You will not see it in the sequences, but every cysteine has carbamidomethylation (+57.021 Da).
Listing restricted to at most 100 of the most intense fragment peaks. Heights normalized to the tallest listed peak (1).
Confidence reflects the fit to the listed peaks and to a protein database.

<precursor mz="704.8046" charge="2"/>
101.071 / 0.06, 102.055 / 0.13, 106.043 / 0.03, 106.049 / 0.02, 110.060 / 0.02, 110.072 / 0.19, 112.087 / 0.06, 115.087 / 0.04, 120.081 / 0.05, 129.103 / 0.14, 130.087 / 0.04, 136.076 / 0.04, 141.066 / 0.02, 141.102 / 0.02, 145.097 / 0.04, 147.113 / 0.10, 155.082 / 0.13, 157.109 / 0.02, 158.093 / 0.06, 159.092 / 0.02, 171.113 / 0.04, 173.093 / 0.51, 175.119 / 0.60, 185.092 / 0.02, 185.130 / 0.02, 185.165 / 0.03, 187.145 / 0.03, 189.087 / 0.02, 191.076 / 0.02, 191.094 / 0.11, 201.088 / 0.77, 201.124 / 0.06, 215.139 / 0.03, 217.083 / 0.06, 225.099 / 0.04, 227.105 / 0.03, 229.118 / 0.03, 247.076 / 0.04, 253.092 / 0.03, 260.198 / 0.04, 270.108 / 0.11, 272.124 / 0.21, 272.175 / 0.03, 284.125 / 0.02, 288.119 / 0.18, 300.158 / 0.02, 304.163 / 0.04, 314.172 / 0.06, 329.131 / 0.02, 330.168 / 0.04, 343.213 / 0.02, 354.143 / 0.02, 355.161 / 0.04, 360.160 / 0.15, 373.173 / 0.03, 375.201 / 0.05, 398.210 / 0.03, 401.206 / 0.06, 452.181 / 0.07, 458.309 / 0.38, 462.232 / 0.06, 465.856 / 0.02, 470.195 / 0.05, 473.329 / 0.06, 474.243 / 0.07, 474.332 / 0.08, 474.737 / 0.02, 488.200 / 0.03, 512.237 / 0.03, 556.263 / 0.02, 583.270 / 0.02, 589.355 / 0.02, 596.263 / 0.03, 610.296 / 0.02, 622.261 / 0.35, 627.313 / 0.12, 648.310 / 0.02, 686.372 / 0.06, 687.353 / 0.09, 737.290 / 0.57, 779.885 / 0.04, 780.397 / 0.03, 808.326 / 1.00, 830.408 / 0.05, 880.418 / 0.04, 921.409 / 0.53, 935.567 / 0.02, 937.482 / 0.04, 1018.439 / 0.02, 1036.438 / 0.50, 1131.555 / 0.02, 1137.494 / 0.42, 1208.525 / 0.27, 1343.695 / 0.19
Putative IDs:
1. AEATDLADCSAER | 99%
Mods: only the fixed ones
Share of listed intensity explained: 67%
Protein match: Acylamidase (aam4, A0ABY3Z671)
Protein positions: 2-14
Protein's organism: Streptomyces rimosus
Stretches of unproven order: A1-E2
Ions assigned: 102.06 is imm E, 112.09 is imm R-NH3, 157.11 is y1-H2O, 158.09 is y1-NH3, 173.09 is a2, 175.12 is y1, 185.13 is LA internal, 189.09 is TD-CO internal, 201.09 is b2, 201.12 is DL-CO internal, 217.08 is TD internal, 229.12 is DL internal, 270.11 is ATD-H2O internal, 272.12 is b3, 288.12 is ATD internal, 300.16 is DLA internal, 304.16 is y2, 330.17 is TDL internal, 355.16 is b4-H2O, 373.17 is b4, 375.20 is y3, 401.21 is ATDL internal, 462.23 is y4, 488.20 is b5, 583.27 is b6-H2O, 622.26 is y5, 737.29 is y6, 808.33 is y7, 921.41 is y8, 1036.44 is y9, 1137.49 is y10, 1208.53 is y11

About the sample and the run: This sample is of Streptomyces rimosus subsp. rimosus origin. Sample conditions: material: cells. Protease for the digest: trypsin. Acquisition was done on Q Exactive HF. The peak lists were processed by MaxQuant, which moves fragments of known charge to their 1+ m/z.